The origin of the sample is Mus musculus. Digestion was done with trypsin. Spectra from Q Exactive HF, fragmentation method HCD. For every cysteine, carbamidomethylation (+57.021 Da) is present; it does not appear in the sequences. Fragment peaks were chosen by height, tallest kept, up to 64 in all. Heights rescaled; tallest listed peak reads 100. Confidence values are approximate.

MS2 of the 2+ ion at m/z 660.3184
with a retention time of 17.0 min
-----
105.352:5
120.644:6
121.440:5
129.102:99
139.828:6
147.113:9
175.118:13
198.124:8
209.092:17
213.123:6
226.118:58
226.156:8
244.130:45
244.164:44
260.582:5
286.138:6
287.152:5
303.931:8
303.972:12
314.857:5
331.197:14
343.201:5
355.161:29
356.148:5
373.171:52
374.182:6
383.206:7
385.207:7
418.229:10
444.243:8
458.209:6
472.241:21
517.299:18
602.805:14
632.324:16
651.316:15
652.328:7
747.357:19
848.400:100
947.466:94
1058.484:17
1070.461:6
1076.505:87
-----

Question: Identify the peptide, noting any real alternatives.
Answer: DKEVTDDVSSPK (confidence 99%)

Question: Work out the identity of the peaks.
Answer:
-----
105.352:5 unassigned
120.644:6 unassigned
121.440:5 unassigned
129.102:99 y1-H2O
139.828:6 unassigned
147.113:9 y1
175.118:13 unassigned
198.124:8 unassigned
209.092:17 unassigned
213.123:6 unassigned
226.118:58 b2-H2O
226.156:8 y2-H2O
244.130:45 b2
244.164:44 y2
260.582:5 unassigned
286.138:6 unassigned
287.152:5 unassigned
303.931:8 unassigned
303.972:12 unassigned
314.857:5 unassigned
331.197:14 y3
343.201:5 unassigned
355.161:29 b3-H2O
356.148:5 b3-NH3
373.171:52 b3
374.182:6 y7++
383.206:7 unassigned
385.207:7 unassigned
418.229:10 y4
444.243:8 a4
458.209:6 unassigned
472.241:21 b4
517.299:18 y5
602.805:14 y11++
632.324:16 y6
651.316:15 precursor-H2O++
652.328:7 unassigned
747.357:19 y7
848.400:100 y8
947.466:94 y9
1058.484:17 unassigned
1070.461:6 unassigned
1076.505:87 y10
-----